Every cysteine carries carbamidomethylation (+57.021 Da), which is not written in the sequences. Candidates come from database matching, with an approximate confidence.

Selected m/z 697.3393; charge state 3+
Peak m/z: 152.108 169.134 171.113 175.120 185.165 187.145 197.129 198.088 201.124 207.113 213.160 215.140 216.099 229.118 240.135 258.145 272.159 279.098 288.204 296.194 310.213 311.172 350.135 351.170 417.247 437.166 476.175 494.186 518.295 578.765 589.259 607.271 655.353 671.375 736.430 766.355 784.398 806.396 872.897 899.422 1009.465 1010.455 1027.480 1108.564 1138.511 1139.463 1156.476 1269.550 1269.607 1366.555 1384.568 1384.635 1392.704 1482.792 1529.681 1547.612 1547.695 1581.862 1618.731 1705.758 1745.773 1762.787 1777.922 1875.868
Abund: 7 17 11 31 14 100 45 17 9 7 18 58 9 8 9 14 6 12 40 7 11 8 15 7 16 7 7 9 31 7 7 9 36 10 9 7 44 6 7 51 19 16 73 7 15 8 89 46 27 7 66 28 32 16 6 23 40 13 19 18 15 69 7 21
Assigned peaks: 175.120: y1, 288.204: y2, 417.247: y3, 518.295: y4, 655.353: y5, 784.398: y6, 899.422: y7, 1027.480: y8, 578.765: y9^2, 1269.607: y10, 1384.635: y11, 1547.695: y12, 1618.731: y13, 1705.758: y14, 1762.787: y15, 1875.868: y16, 215.140: b2, 1009.465: y8-H2O, 1010.455: y8-NH3, 1138.511: y9-H2O, 1529.681: y12-H2O, 1745.773: y15-NH3, 872.897: y15-H2O^2, 197.129: b2-H2O, 310.213: b3-H2O, 187.145: a2, 171.113: internal-IG, 198.088: internal-GSA-H2O, 201.124: internal-DL-CO, 216.099: internal-GSA, 229.118: internal-DL, 240.135: internal-IGS-H2O, 258.145: internal-IGS, 272.159: internal-TIG, 279.098: internal-YD, 350.135: internal-AYD, 437.166: internal-SAYD
Sequences that fit:
#1 ITIGSAYDLEQDEHTEIR (99%)
Modifications: none; Bonds covered: 16 of 17; Protein's organism: Streptomyces rimosus; Measured neutral mass: 2088.996 Da

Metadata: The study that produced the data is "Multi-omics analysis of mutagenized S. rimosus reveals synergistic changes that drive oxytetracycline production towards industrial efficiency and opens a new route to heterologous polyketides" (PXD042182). organism=Streptomyces rimosus subsp. rimosus. Enzymatic digestion was performed using trypsin. Instrument | Q Exactive HF. Multiply charged fragments may be listed at their singly charged m/z, since the data were charge-deconvoluted.